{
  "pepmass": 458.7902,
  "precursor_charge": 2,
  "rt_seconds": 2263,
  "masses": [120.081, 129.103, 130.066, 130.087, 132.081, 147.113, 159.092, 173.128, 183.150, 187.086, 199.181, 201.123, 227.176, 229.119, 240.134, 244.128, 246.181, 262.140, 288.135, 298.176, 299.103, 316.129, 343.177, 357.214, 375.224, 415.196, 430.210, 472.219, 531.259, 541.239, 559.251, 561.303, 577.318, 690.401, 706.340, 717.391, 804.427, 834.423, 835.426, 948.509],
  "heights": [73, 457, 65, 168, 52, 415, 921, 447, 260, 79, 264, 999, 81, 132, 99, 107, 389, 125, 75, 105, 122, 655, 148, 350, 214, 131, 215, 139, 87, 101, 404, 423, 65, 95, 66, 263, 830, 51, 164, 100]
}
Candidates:
1. IIITTLDK (confidence 99%)
PTMs: none
Formula: C42H77N9O13
Monoisotopic mass: 915.5641 Da
Precursor mass error: +1.9 ppm
Intensity explained: 24%
Backbone bonds with an ion: 5 of 7
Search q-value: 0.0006
From protein: Precorrin-3B C(17)-methyltransferase (cobJ, S6A8D9)
Location: 208-215
Precursor neutral mass: 915.566 Da
Matched peaks:
129.10 y1-H2O
130.09 y1-NH3
147.11 y1
199.18 a2
227.18 b2
244.13 y2-H2O
262.14 y2
357.21 y3-H2O
375.22 y3
577.32 y5
690.40 y6

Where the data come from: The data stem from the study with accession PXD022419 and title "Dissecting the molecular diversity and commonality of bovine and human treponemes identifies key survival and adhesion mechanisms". Recorded for this sample: organism: Treponema pedis; material: cell pellet. Protease used: trypsin. Mass spectrometer: Q Exactive.